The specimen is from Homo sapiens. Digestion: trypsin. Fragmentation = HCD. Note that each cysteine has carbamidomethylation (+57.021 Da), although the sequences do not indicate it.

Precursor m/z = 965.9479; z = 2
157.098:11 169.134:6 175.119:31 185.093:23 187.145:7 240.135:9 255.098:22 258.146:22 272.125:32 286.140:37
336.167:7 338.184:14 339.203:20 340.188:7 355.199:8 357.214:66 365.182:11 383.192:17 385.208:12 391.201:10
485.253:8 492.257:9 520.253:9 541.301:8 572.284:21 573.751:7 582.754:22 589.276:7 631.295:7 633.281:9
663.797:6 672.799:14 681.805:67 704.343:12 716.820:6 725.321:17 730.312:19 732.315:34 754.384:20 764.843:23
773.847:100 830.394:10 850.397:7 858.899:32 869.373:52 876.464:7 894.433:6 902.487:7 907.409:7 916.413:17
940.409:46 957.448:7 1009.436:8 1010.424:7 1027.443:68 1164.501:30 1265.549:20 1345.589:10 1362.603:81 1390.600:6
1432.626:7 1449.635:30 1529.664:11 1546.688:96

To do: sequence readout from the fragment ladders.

Precursor: m/z 965.9479; charge: 2+; neutral mass: 1929.881 Da.

The y series is read from the C-terminus and starts from water plus a proton (19.018):
y1 175.119: +156.101 = R
y2 338.184: +163.065 = Y
y3 485.253: +147.069 = F
y4 572.284: +87.031 = S
y5 732.315: +160.031 = C(+57.02)
y6 869.373: +137.058 = H
y7 940.409: +71.036 = A
y8 1027.443: +87.034 = S
y9 1164.501: +137.058 = H
y10 1265.549: +101.048 = T
y11 1362.603: +97.054 = P
y12 1449.635: +87.032 = S
y13 1546.688: +97.053 = P
From the final y ion to the whole peptide (MH+): 384.20 = an unresolved gap

From a start of one proton (1.007), the b ions read from the N-terminal end:
b(n) 272.125: +271.118 = a gap that may be D + R (this step gives no order)
b(n) 385.208: +113.083 = L/I

The steps fix [271.118 Da]LPSPTHSAHCSFYR, where a mass stands for residues that they leave open. Any L could be I.

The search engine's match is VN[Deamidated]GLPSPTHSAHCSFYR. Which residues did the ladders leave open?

271.118 Da is VN[Deamidated]G, whose residues add up to 271.117.
The peptide's calculated mass is 1929.879 Da.

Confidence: 0.99
Annotated peaks:
175.119  y1
338.184  y2
485.253  y3
572.284  y4
732.315  y5
869.373  y6
940.409  y7
1027.443  y8
1164.501  y9
582.754  y9++
1265.549  y10
633.281  y10++
1362.603  y11
681.805  y11++
1449.635  y12
725.321  y12++
1546.688  y13
773.847  y13++
830.394  y14++
858.899  y15++
916.413  y16++
272.125  b3
385.208  b4
1009.436  y8-H2O
1010.424  y8-NH3
573.751  y9-H2O++
672.799  y11-H2O++
1529.664  y13-NH3
764.843  y13-H2O++
907.409  y16-H2O++
255.098  b3-NH3
357.214  a4
157.098  int. PS-CO
185.093  int. PS
286.140  int. N[Deamidated]GL
336.167  int. PTH
355.199  int. GLPS
383.192  int. N[Deamidated]GLP
520.253  int. PSPTH
631.295  int. PTHSAH